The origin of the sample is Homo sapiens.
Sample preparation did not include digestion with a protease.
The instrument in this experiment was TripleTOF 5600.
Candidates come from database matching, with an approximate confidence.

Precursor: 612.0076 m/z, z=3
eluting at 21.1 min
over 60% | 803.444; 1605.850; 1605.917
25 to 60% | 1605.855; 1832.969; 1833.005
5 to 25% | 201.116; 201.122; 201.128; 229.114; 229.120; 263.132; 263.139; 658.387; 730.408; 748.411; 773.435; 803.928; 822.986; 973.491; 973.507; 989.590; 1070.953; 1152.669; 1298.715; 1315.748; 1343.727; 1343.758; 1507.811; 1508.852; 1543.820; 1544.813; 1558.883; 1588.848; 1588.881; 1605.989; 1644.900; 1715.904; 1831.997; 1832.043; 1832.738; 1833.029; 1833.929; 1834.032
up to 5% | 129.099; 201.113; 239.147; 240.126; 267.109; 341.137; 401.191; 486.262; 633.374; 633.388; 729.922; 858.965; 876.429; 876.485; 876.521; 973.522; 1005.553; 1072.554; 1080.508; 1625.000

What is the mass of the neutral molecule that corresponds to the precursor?
First m/z − 1.00728, then × 3: 1833.001 Da.

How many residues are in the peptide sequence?
A total of 15 residues.

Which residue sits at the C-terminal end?
Phenylalanine, symbol F.

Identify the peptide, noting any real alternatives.
VEPAERYIKDRTLPF
Estimated probability: 99%
Other possibilities: n/a

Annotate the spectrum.
201.12: a2; 229.12: b2; 263.14: y2; 486.26: DRTL internal; 633.37: y5; 730.41: y6-H2O; 748.41: y6; 803.44: y13++; 858.97: y14-H2O++; 876.49: y7; 989.59: y8; 1152.67: y9; 1508.85: y12; 1588.85: y13-NH3; 1605.86: y13